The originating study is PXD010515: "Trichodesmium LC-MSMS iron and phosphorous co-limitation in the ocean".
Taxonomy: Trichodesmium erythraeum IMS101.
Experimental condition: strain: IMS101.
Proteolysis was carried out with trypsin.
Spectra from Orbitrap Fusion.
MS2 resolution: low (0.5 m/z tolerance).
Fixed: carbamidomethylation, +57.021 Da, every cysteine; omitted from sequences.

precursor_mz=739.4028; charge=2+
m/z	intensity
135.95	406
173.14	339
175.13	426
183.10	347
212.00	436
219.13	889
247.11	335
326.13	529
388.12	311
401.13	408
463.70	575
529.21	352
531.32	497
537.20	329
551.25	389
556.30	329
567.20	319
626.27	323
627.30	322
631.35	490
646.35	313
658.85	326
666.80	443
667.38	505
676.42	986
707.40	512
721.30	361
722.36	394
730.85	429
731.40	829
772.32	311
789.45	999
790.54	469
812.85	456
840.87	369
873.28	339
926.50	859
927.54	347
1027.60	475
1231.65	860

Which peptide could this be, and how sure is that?
* M(+15.99)VGFTHIFQLLR | 0.99

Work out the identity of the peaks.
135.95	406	?
173.14	339	?
175.13	426	y1
183.10	347	?
212.00	436	?
219.13	889	a2
247.11	335	b2
326.13	529	?
388.12	311	?
401.13	408	y3
463.70	575	y7^2+
529.21	352	y4
531.32	497	?
537.20	329	?
551.25	389	?
556.30	329	?
567.20	319	?
626.27	323	?
627.30	322	?
631.35	490	?
646.35	313	?
658.85	326	?
666.80	443	?
667.38	505	?
676.42	986	y5
707.40	512	?
721.30	361	?
722.36	394	?
730.85	429	?
731.40	829	?
772.32	311	?
789.45	999	y6
790.54	469	y6 isotope
812.85	456	?
840.87	369	?
873.28	339	?
926.50	859	y7
927.54	347	y7 isotope
1027.60	475	y8
1231.65	860	y10

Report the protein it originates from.
Phycobilisome linker polypeptide (Tery_4104, Q10XB2), residues 161 to 172.